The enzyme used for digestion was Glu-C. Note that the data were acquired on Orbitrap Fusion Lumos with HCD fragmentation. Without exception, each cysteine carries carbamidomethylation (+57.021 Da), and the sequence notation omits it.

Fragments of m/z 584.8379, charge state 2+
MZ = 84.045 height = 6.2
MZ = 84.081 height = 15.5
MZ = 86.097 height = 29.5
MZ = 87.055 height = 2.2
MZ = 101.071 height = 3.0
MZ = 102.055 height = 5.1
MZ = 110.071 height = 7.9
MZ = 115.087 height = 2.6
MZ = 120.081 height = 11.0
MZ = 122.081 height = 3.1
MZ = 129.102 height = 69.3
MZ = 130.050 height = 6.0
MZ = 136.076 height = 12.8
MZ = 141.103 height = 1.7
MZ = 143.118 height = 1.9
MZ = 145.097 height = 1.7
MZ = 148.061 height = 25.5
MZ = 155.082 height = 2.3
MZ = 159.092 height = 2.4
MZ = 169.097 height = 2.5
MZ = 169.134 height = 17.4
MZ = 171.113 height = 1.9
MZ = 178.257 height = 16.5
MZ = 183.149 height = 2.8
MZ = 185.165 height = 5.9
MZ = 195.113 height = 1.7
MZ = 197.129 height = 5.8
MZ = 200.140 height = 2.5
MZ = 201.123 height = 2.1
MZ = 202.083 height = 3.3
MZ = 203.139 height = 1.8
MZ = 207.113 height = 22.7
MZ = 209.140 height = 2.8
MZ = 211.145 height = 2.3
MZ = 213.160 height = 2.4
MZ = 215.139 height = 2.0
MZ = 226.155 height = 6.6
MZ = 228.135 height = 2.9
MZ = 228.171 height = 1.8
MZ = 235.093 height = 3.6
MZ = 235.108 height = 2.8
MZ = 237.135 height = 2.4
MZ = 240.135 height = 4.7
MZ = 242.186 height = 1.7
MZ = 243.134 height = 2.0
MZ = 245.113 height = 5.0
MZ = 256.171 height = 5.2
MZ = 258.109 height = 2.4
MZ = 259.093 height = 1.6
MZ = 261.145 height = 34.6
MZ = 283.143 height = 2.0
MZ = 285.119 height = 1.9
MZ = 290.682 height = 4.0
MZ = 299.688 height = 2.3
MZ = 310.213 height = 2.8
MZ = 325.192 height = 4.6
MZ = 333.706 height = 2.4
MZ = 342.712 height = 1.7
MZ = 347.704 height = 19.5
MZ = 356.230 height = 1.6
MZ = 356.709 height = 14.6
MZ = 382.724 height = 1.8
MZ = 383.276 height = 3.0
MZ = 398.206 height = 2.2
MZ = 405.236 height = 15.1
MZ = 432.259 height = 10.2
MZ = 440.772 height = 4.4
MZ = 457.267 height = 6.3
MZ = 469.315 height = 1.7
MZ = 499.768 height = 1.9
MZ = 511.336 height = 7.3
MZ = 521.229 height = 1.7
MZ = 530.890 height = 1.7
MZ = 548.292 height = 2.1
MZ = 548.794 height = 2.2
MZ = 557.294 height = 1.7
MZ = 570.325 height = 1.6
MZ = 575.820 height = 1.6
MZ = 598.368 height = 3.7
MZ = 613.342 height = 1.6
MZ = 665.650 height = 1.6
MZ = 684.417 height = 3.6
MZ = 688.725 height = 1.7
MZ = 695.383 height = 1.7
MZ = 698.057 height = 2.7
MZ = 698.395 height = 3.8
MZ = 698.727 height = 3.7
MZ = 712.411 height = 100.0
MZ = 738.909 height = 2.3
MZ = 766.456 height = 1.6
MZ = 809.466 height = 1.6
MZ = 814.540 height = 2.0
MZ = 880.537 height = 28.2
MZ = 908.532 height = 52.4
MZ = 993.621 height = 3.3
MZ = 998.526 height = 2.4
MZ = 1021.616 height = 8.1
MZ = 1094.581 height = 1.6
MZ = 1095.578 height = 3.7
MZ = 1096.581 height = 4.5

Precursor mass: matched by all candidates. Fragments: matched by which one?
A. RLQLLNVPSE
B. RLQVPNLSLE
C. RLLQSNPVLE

Best fit: C

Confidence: secure, 99%
Annotation: {"84.045": "imm E-H2O", "86.097": "imm L/I", "87.055": "imm N", "101.071": "imm Q", "102.055": "imm E", "130.050": "y1-H2O", "148.061": "y1", "169.134": "internal PV-CO", "185.165": "internal VL-CO", "197.129": "internal PV", "202.083": "internal SN", "213.160": "internal VL", "243.134": "y2-H2O", "261.145": "y2", "290.682": "b5-H2O(2+)", "299.688": "b5(2+)", "310.213": "internal PVL", "347.704": "b6-H2O(2+)", "356.709": "b6(2+)", "383.276": "b3", "398.206": "internal SNPV", "405.236": "b7(2+)", "457.267": "y4", "511.336": "b4", "598.368": "b5", "684.417": "a6", "695.383": "b6-NH3", "712.411": "b6", "809.466": "b7", "880.537": "a8", "908.532": "b8", "993.621": "a9", "1021.616": "b9"}